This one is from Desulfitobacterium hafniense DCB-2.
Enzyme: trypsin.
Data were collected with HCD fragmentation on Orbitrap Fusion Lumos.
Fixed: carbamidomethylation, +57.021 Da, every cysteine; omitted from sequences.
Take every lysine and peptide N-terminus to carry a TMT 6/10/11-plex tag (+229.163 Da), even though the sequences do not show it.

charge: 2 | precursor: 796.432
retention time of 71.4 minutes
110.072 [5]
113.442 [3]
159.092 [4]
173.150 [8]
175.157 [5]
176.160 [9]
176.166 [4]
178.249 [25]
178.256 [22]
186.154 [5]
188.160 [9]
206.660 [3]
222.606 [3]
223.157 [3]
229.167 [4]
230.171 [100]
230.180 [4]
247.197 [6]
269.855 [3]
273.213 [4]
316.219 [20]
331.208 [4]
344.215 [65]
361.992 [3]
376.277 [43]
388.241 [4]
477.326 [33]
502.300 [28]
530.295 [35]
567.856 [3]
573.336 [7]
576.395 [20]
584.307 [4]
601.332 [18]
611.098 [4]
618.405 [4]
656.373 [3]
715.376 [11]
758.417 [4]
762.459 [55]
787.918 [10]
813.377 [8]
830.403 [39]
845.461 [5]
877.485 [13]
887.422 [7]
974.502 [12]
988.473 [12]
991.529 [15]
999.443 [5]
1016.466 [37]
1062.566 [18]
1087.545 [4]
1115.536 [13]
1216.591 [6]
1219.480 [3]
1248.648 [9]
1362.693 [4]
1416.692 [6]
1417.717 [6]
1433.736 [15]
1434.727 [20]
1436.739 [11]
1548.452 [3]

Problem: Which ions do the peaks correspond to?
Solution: y1+ (376.28), y2+ (477.33), y3+ (576.40), y5+ (762.46), y6+ (877.49), y7+ (991.53), y8+ (1062.57), y9+ (1248.65), b1+ (344.22), b2+ (530.30), b3+ (601.33), b4+ (715.38), b5+ (830.40), b6+ (887.42), b7+ (1016.47), b8+ (1115.54), b9+ (1216.59), y7-NH3+ (974.50), b3-NH3+ (584.31), b5-NH3+ (813.38), b7-NH3+ (999.44), a1+ (316.22), a2+ (502.30), a3+ (573.34), a7+ (988.47), a8+ (1087.55), precursor-NH3++ (787.92), imm(W) (159.09), cleaved tag (230.17)

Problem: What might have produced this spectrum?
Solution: NWANDGEVTK
Confidence in the match: almost certain, 99%

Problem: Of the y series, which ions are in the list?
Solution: y1, y2, y3, y5, y6, y7, y8 and y9.

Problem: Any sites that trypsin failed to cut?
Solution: No missed sites.

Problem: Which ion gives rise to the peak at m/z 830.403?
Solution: Peak m/z 830.403 -> b5+: the first 5 residues (NWAND), charge 1+.